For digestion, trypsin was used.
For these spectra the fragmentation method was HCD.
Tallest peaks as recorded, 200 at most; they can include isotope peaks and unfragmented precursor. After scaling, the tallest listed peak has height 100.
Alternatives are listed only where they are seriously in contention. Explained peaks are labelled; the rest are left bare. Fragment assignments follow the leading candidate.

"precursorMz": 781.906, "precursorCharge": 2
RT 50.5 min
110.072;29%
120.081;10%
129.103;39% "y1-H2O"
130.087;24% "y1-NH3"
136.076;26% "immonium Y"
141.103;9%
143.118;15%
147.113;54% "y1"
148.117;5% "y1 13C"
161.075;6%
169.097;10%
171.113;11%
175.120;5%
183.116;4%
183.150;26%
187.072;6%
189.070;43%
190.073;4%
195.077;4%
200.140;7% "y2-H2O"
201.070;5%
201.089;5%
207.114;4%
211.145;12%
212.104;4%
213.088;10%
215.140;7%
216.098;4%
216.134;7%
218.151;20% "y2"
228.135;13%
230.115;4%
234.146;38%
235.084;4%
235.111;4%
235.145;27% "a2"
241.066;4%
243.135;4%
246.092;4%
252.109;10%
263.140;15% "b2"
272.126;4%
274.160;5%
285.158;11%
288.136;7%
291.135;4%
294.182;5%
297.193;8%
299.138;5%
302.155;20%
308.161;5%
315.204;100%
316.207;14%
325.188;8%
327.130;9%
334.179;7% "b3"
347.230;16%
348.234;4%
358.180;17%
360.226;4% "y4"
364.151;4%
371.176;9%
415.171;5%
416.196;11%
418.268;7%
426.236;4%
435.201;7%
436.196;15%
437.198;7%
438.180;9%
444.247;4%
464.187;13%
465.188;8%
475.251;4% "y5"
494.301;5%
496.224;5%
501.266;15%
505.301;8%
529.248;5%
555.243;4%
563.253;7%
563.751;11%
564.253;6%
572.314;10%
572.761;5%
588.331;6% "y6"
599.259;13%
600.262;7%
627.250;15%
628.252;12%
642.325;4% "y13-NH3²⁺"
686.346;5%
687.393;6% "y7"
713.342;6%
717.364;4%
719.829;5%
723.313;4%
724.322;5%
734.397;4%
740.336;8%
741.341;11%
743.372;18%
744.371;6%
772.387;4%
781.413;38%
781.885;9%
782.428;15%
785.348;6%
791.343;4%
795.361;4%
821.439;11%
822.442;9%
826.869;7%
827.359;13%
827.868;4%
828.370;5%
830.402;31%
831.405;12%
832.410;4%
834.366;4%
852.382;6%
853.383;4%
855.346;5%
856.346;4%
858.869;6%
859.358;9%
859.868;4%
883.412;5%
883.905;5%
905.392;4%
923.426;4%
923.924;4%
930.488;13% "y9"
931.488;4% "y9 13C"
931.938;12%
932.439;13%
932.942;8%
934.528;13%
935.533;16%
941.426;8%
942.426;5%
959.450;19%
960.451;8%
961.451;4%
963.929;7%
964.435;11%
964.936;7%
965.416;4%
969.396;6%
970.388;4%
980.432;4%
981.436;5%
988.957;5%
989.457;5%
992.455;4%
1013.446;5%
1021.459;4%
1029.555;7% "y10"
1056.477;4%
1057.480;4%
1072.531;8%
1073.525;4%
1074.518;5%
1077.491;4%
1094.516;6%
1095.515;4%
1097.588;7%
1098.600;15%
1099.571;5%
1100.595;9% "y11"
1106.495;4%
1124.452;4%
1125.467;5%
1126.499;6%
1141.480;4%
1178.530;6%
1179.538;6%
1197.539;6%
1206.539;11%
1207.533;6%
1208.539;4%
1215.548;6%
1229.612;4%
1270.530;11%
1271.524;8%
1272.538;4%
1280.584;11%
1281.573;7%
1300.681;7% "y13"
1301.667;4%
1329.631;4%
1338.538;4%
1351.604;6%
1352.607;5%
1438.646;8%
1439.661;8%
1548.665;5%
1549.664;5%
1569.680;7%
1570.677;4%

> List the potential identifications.
VYAEAVNEVLDAAAK, near certain

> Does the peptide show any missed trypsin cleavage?
No missed sites.